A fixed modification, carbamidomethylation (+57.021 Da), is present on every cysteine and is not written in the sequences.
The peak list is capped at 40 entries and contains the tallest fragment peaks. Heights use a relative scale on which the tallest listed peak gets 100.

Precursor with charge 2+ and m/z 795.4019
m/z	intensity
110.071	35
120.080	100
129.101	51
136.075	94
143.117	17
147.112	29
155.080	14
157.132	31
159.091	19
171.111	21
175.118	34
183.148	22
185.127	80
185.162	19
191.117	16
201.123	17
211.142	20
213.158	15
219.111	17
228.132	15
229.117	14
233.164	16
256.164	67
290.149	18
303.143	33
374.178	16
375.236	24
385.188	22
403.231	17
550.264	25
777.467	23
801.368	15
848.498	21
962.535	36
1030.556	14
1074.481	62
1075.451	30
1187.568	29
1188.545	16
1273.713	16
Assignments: 303.143 y2; 374.178 y3; 1074.481 y10; 1187.568 y11; 185.127 b2; 256.164 b3; 403.231 b4; 157.132 a2; 375.236 a4; 290.149 AAF internal; 110.071 imm H; 120.080 imm F
Peptide call: LAAFLGSEDAQLAHF - fairly high
PTMs: none
Molecular formula: C73H108N18O22
Precursor error: +0.4 ppm
Share of listed intensity explained: 43%
Bonds covered: 6 of 14
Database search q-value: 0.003
Residues whose order the peaks leave open: L1-A2, G6-L12, H14-F15

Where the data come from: Sample details: organism: human gut metagenome; material: feces (ex vivo cultured gut microbiota). Digestion was done with trypsin. These are HCD spectra acquired on Orbitrap Exploris 480.